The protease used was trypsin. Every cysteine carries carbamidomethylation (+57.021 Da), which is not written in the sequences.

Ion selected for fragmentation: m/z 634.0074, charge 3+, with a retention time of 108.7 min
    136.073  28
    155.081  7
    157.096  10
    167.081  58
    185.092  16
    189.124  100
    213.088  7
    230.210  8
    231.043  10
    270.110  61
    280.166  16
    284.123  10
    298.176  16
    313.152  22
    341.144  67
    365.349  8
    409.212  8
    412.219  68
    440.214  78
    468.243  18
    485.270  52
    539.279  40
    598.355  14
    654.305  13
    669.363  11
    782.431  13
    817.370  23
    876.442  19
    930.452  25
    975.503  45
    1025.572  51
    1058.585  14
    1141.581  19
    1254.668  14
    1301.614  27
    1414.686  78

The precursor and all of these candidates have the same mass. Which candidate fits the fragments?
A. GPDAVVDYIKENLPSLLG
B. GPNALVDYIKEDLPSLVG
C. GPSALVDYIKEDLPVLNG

It's A: GPDAVVDYIKENLPSLLG. The counts of b and y ions that match are 9 for A, 1 for B and 2 for C.

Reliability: 0.99
Matched peaks:
y2	189.12
b2	155.08
b3	270.11
b4	341.14
b5	440.21
b6	539.28
b7	654.31
b8	817.37
b9	930.45
a4	313.15
a5	412.22
int. PS-CO	157.10
int. PS-H2O	167.08
int. PS	185.09
int. LPS-H2O	280.17
int. PDA	284.12
int. LPS	298.18
int. IKEN	485.27
Y immonium	136.07